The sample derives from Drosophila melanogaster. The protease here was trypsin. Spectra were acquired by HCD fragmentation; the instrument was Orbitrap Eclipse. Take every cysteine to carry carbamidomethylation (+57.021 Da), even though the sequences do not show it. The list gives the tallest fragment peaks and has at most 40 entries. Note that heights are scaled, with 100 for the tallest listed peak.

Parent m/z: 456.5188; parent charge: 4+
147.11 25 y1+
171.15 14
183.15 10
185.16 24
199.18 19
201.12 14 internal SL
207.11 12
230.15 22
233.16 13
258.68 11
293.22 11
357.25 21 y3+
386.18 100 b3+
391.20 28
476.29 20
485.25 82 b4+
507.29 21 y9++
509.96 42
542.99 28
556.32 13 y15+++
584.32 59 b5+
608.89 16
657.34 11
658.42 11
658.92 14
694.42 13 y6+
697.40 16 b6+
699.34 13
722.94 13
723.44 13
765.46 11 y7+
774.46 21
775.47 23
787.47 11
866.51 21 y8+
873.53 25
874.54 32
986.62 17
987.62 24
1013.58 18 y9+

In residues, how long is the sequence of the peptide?
Peptide length = 16 residues.

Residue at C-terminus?
Lysine (K).

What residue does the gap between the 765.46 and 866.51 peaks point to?
Subtraction gives 101.05, which matches the residue mass of threonine (T) (101.05).

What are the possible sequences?
RNDVVILFTAHSLPLK
Chance of being right: 99%
Apparently also in the isolation window: LKYALNGAEVTKIVMQRLVK, 5+, precursor 455.67. Ions: 476.29 b4+; 774.46 y6+; 873.53 y7+; 986.62 y8+